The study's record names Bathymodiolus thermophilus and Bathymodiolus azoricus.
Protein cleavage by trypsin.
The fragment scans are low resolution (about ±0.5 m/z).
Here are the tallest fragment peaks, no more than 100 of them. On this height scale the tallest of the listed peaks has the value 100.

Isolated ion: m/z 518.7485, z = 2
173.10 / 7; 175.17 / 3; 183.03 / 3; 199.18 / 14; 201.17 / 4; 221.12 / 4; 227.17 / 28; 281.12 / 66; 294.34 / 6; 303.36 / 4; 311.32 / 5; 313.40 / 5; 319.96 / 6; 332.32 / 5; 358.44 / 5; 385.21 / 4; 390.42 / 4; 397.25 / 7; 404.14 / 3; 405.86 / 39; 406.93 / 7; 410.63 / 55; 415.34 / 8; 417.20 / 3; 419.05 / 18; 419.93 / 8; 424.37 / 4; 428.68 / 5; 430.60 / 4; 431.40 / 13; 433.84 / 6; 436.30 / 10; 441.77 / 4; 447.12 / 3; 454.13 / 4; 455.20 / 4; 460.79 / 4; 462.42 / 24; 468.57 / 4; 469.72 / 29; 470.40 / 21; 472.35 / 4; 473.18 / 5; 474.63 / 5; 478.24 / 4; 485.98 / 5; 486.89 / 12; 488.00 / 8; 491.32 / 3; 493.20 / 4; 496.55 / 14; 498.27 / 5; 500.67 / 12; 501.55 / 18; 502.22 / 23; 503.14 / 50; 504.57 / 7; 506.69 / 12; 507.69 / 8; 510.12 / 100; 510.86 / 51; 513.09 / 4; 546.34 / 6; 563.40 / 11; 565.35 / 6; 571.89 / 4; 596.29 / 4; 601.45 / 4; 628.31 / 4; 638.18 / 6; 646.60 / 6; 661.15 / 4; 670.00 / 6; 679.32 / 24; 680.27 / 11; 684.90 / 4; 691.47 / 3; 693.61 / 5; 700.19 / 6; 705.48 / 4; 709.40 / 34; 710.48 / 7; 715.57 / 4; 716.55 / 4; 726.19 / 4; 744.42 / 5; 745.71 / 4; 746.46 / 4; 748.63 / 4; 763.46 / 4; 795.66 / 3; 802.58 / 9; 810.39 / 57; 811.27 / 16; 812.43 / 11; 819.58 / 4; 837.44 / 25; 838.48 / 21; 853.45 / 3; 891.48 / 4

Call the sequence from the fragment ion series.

Precursor: m/z 518.7485; charge: 2+; neutral mass: 1035.482 Da.

y series, C-terminal residue first, counted from water plus a proton (19.018):
y1 175.17: +156.15 = R
y3 436.30: +261.13 = a gap (could be F + N, or M(+15.99) + N, in either order)
y4 565.35: +129.05 = E
y5 679.32: +113.97 = N
y6 810.39: +131.07 = M
Between the last y ion and the whole peptide (MH+): 226.10 = a gap (could be E + P, or L/I + L/I, in either order)

b ions in order from the N-terminus, measured from a proton (1.007):
b2 227.17: +226.16 = a gap (could be E + P, or L/I + L/I, in either order)
b4 472.35: +245.18 = a gap (could be M + N, in either order)
b5 601.45: +129.10 = E
Mass difference, last b ion to MH+ minus H2O: 417.03 = a gap (residues unknown)

That gives [226.16]MNE[261.13]R; these steps do not settle the rest.

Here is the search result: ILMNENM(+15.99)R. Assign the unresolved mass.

Gap 226.16 -> IL (226.168)
Gap 261.13 -> NM(+15.99) (261.078)
The peptide's calculated mass is 1035.484 Da.

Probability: 99%
Ions assigned: 175.17 -> y1, 436.30 -> y3, 565.35 -> y4, 679.32 -> y5, 810.39 -> y6, 405.86 -> y6++, 462.42 -> y7++, 227.17 -> b2, 472.35 -> b4, 601.45 -> b5, 199.18 -> a2, 510.12 -> prec-H2O++, 680.27 -> y5 13C, 811.27 -> y6 13C